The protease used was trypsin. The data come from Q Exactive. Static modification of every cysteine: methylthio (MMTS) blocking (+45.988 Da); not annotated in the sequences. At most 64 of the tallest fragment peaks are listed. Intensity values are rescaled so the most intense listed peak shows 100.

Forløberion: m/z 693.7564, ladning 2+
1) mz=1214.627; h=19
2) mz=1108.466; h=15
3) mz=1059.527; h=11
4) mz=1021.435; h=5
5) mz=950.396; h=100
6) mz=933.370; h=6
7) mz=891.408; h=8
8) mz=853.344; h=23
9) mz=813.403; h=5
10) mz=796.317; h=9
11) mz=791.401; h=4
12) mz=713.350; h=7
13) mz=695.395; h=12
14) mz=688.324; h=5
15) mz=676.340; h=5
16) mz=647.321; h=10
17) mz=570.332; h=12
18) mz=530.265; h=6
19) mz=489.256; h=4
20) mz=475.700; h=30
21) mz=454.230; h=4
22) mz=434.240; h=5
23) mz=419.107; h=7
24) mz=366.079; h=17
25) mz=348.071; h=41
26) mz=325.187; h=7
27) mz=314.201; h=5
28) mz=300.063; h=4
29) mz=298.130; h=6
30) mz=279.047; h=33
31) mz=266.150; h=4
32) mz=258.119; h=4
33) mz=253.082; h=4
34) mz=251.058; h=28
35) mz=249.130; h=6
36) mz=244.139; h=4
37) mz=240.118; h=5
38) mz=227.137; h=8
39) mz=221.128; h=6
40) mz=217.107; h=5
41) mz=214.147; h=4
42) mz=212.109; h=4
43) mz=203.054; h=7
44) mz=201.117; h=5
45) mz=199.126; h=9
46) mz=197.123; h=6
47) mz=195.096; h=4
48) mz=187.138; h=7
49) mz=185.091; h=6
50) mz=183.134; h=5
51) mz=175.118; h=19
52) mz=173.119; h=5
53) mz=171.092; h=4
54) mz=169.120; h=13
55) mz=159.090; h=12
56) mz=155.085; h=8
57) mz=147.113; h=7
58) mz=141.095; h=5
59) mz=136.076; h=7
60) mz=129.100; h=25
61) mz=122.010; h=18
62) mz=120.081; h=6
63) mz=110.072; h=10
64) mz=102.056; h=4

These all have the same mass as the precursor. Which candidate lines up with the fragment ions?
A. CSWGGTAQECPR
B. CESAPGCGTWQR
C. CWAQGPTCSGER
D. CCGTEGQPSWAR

B

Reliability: 99%
Explained peaks: 102.056 = E immonium; 122.010 = a1; 159.090 = W immonium; 175.118 = y1; 279.047 = b2; 348.071 = b3-H2O; 366.079 = b3; 419.107 = b4-H2O; 475.700 = y8++; 489.256 = y3; 647.321 = y5; 796.317 = y6; 853.344 = y7; 933.370 = y8-NH3; 950.396 = y8; 1021.435 = y9; 1108.466 = y10